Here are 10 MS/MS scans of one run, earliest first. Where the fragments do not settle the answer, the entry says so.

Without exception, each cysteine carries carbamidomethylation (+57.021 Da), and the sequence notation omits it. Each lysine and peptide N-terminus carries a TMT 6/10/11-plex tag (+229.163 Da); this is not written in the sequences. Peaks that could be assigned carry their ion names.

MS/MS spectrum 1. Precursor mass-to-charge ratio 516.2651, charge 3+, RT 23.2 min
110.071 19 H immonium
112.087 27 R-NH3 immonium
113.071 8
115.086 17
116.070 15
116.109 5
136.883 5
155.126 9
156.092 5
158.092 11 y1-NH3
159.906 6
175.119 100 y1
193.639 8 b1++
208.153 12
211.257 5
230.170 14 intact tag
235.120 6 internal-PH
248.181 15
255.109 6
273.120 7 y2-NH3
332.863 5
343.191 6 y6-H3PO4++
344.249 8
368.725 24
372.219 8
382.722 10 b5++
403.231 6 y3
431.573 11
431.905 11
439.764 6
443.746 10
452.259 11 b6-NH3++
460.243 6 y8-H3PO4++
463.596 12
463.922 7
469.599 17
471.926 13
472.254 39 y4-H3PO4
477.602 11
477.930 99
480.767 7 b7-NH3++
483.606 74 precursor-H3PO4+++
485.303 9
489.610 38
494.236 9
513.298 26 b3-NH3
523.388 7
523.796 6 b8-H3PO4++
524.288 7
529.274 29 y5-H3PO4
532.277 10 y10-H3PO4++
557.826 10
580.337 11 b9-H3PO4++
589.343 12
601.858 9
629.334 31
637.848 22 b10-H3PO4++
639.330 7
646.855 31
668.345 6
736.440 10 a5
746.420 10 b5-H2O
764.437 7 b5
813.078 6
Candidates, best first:
* RGSPHRGS(ph)LDR (confidence 0.99)
Protein's organism: Homo sapiens

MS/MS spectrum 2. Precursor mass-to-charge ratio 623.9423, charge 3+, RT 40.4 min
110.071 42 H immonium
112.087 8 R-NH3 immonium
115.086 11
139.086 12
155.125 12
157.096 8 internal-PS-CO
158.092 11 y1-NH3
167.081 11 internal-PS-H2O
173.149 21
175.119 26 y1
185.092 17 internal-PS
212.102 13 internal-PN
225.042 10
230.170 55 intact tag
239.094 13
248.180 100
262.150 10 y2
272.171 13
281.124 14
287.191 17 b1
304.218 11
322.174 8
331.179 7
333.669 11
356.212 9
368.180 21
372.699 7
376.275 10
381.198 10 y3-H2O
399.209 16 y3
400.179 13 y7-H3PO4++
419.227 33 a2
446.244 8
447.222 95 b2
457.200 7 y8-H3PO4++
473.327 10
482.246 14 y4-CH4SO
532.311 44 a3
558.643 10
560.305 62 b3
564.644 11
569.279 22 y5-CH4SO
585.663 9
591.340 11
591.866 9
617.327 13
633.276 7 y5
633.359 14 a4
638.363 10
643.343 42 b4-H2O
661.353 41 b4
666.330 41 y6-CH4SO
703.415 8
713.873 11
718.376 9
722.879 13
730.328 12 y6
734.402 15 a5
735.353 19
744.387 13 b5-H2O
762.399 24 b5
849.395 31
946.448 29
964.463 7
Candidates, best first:
* GCLTTPNS(ph)PSM(ox)HSR (confidence 0.99)
Protein's organism: Homo sapiens

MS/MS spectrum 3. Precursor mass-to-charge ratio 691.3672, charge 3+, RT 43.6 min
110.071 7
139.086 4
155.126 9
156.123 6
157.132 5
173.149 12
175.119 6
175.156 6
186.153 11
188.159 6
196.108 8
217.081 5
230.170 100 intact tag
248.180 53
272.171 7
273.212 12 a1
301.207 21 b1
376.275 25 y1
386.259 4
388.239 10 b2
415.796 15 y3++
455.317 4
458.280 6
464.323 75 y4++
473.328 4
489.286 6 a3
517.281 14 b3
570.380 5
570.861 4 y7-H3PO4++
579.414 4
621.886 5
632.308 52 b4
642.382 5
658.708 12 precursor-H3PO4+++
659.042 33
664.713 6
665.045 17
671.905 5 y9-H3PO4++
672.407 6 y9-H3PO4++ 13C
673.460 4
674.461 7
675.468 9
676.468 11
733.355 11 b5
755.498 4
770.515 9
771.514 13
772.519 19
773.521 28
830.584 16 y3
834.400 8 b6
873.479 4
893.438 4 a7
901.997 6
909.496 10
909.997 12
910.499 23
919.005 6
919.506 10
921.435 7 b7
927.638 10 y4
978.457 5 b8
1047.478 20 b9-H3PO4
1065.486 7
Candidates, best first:
* ASEDTTSGS(ph)PPKK (confidence 0.98)
Protein's organism: Homo sapiens

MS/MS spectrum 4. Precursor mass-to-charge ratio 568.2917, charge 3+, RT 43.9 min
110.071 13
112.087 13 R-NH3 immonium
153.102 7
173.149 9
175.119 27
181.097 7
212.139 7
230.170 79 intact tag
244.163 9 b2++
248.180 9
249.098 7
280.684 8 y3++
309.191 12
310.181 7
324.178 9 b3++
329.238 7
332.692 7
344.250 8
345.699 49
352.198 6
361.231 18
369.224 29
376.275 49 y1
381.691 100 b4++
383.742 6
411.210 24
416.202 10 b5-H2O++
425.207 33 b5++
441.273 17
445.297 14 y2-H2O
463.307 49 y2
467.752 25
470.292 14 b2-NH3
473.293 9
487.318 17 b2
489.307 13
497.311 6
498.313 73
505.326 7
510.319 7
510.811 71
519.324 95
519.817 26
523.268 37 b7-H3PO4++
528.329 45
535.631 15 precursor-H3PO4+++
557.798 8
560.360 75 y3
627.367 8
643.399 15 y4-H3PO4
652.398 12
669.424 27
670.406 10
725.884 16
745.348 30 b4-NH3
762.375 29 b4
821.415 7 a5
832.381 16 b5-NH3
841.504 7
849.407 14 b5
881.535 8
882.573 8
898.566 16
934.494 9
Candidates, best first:
* RTCDSIT(ph)PSK (confidence 0.99)
Protein's organism: Homo sapiens

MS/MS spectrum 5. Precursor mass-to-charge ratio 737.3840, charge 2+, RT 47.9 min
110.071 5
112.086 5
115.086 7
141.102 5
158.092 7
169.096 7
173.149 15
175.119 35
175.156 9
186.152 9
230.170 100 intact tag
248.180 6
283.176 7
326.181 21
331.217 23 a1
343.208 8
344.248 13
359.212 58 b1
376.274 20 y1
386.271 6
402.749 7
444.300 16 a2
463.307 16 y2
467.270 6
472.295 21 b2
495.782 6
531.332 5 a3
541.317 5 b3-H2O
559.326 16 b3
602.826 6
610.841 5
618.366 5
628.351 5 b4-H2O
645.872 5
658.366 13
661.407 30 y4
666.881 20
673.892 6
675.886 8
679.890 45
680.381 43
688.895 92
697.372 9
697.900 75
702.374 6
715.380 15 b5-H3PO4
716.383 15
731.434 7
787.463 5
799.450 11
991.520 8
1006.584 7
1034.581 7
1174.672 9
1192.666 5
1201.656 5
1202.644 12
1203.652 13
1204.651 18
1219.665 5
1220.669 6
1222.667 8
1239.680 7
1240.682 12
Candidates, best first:
* EISSS(ph)PTSK (confidence 0.75)
* EISS(ph)SPTSK (confidence 0.25)
Protein's organism: Homo sapiens

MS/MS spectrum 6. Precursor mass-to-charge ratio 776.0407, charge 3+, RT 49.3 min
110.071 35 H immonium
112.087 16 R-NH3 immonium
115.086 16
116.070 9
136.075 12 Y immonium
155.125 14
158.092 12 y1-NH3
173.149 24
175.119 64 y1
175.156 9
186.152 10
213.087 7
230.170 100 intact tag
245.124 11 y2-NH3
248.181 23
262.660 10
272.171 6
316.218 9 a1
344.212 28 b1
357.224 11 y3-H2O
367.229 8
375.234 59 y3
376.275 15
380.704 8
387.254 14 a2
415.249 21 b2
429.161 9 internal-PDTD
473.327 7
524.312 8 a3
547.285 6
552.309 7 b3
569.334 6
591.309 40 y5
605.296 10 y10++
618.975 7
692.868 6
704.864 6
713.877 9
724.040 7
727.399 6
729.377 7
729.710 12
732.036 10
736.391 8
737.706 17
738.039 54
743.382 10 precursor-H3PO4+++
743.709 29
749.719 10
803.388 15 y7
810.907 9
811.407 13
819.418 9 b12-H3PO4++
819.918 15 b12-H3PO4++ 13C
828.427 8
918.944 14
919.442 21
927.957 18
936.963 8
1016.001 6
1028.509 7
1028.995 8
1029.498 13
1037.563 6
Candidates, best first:
* NAHS(ph)RLESYRPDTDLSR (confidence 0.65)
* NAHSRLES(ph)YRPDTDLSR (confidence 0.30)
Protein's organism: Homo sapiens

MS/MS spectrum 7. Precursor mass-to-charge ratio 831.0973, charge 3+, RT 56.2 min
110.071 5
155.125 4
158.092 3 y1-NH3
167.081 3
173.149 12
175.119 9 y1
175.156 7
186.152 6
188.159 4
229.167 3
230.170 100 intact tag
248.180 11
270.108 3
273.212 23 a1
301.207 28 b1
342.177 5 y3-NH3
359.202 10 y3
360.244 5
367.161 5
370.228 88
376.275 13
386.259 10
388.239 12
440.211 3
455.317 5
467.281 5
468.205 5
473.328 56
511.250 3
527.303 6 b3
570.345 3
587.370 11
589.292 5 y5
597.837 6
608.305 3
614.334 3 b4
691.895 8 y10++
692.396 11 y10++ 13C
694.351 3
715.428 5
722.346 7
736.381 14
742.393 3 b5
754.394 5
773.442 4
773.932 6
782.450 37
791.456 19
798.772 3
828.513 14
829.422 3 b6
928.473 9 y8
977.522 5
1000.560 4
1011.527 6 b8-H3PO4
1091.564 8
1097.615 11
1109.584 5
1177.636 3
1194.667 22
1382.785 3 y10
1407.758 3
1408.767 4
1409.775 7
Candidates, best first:
* APESQSVT(ph)PKPLETEPSR (confidence 0.95)
Protein's organism: Homo sapiens

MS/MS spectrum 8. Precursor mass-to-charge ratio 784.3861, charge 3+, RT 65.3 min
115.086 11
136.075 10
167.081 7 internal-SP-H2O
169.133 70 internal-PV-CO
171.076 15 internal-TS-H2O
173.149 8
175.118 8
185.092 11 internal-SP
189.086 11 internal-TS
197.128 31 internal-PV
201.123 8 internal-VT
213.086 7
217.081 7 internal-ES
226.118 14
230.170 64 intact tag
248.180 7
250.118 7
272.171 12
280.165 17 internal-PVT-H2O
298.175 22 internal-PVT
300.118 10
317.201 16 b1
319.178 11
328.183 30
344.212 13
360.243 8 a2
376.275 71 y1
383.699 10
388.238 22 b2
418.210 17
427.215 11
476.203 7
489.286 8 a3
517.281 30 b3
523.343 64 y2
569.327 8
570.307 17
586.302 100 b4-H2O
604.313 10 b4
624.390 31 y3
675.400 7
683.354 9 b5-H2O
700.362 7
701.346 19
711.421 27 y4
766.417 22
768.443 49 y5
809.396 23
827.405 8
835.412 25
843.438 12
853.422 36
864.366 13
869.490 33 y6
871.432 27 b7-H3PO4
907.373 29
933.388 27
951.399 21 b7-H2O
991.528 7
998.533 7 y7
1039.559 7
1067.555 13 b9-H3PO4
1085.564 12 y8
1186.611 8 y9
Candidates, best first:
* SAESPTS(ph)PVTSETGSTFK (confidence 0.55)
* SAES(ph)PTSPVTSETGSTFK (confidence 0.25)
* SAESPT(ph)SPVTSETGSTFK (confidence 0.20)
Protein's organism: Homo sapiens

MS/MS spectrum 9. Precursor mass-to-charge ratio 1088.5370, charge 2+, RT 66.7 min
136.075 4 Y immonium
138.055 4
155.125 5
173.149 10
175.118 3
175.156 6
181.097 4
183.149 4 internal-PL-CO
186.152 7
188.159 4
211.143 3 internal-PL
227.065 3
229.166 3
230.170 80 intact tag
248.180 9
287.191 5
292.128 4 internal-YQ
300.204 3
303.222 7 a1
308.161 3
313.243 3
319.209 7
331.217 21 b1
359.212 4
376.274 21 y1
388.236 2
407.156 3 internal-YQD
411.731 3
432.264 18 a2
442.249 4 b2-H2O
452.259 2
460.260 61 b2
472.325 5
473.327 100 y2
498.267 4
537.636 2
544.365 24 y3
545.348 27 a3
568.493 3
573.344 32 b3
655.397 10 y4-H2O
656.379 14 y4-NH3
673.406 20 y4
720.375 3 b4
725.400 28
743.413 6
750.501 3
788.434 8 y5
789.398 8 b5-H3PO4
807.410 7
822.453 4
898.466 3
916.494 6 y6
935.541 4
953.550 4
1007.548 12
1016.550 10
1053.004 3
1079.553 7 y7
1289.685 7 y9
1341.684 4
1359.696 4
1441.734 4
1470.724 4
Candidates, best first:
* TEIM(ox)S(ph)PLYQDEAPK (confidence 0.99)
Protein's organism: Homo sapiens

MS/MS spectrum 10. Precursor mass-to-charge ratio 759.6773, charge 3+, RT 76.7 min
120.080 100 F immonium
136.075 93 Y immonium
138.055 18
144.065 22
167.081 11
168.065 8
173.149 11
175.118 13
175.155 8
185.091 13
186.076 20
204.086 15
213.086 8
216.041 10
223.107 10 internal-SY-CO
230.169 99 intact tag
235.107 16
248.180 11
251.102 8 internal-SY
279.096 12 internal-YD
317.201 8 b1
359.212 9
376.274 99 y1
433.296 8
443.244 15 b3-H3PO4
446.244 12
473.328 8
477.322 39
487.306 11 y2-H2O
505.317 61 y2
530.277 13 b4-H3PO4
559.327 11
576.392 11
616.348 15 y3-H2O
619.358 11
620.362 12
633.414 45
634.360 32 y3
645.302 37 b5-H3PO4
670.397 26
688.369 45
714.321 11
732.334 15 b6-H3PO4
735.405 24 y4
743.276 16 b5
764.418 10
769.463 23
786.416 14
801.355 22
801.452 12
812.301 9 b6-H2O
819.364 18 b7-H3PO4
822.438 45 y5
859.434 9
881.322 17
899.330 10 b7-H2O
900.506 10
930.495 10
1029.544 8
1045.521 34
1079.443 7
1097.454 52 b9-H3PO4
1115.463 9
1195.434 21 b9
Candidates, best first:
* SGS(ph)SDSSYDFLSTEEK (confidence 0.80)
* SGSS(ph)DSSYDFLSTEEK (confidence 0.15)
Protein's organism: Homo sapiens

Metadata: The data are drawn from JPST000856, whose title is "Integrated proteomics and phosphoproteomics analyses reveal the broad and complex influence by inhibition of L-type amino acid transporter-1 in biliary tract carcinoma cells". Sample from Homo sapiens. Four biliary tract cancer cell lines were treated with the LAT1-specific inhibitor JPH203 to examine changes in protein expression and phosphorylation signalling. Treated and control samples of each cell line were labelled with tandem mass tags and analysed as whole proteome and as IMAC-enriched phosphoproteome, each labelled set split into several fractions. Digestion enzyme: trypsin. Tandem mass spectra were obtained on Q Exactive.